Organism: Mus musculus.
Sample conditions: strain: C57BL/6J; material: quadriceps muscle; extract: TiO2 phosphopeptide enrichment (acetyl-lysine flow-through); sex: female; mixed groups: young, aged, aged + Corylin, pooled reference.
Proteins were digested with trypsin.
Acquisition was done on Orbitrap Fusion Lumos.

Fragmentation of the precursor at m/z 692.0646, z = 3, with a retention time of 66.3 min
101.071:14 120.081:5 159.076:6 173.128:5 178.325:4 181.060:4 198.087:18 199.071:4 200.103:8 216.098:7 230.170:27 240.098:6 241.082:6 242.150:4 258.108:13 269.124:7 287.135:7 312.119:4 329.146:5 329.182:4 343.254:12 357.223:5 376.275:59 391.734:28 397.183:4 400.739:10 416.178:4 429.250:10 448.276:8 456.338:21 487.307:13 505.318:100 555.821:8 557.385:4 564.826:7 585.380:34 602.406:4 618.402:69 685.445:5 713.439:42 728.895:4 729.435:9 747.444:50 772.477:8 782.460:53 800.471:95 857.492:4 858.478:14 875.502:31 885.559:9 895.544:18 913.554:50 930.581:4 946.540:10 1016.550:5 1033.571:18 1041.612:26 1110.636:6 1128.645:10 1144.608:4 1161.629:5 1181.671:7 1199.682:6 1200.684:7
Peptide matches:
1. [+229.1629]-LLEQSIQSAQEIEK[+229.1629] - 99%
Mods: a TMT 6/10/11-plex tag on the N-terminus and a TMT 6/10/11-plex tag on K14 | Calculated mass: 2073.1723 Da | Error: -0.2 ppm | Share of listed intensity explained: 89% | Backbone bonds with an ion: 13 of 13 | Organism: Mus musculus
Peak labels: 101.071: Q immonium, 159.076: SA internal, 198.087: QS-H2O internal, 200.103: AQ internal, 216.098: QS internal, 230.170: whole tag, 240.098: EQ-H2O internal, 242.150: IQ internal, 258.108: EQ internal, 269.124: QSA-H2O internal, 287.135: QSA internal, 329.146: AQE internal, 329.182: QSI internal, 343.254: b1, 376.275: y1, 416.178: SAQE internal, 429.250: y5-H2O^2, 456.338: b2, 487.307: y2-H2O, 505.318: y2, 557.385: a3, 585.380: b3, 618.402: y3, 685.445: a4, 713.439: b4, 729.435: y4-H2O, 747.444: y4, 772.477: a5, 782.460: b5-H2O, 800.471: b5, 857.492: y5-H2O, 858.478: y5-NH3, 875.502: y5, 885.559: a6, 895.544: b6-H2O, 913.554: b6, 946.540: y6, 1016.550: y7-NH3, 1033.571: y7, 1041.612: b7, 1110.636: b8-H2O, 1128.645: b8, 1144.608: y8-NH3, 1161.629: y8, 1181.671: b9-H2O, 1199.682: b9, 1200.684: b9 isotope